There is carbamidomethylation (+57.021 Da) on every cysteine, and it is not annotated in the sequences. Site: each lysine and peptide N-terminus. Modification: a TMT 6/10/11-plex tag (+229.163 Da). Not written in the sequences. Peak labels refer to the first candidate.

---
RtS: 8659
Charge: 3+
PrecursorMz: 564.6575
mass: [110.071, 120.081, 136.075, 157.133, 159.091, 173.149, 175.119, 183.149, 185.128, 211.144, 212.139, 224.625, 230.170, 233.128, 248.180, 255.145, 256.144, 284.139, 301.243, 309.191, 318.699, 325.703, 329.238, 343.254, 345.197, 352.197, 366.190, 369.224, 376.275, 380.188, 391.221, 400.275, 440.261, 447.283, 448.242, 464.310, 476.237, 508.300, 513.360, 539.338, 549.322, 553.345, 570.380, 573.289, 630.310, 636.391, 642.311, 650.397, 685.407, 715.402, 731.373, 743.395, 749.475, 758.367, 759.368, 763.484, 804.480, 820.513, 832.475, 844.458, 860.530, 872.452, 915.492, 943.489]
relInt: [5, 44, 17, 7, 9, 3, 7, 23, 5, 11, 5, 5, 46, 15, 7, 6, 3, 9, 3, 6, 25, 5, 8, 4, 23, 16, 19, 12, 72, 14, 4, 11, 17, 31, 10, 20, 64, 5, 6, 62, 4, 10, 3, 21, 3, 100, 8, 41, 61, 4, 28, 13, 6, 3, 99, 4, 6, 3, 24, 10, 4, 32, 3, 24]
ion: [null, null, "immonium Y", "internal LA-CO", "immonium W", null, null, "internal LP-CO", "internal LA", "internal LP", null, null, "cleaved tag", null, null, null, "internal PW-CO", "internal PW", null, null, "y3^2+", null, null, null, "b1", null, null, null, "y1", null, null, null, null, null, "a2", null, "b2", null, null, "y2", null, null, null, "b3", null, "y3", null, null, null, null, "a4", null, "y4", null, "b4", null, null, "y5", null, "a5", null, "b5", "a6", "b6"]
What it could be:
1. DMPWLALPYK, probability 99%
Chemical formula: C76[13C]8H128N14[15N]2O18S | Matched intensity: 60% | Backbone bonds with an ion: 9 of 9 | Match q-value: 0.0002 | Organism: Mus musculus
Further peaks fit a co-eluting peptide: VALGDFPLPLAPPR, charge 3, m/z 564.67; its peaks: y1 (175.12); y3 (369.22); b2 (400.28); y4 (440.26); b3 (513.36); y5 (553.35); b4 (570.38); y6 (650.40); b5 (685.41); y7 (763.48); b6 (832.48); y8 (860.53)

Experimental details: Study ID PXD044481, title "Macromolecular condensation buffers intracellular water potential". Taxonomy: Mus musculus. Primary mouse lung fibroblasts were adapted for two weeks to different temperatures and medium osmolarities to study proteome and phosphoproteome adaptation to changes in water potential. Ten samples (five conditions in duplicate) were TMT-labelled, pooled and fractionated. Recorded for this sample: material: primary lung fibroblasts; tmt channels: control, hypoosmotic, hyperosmotic, low temperature, high temperature (duplicates) mixed in one run. The digestion used trypsin. Mass spectrometer Q Exactive, fragmentation HCD.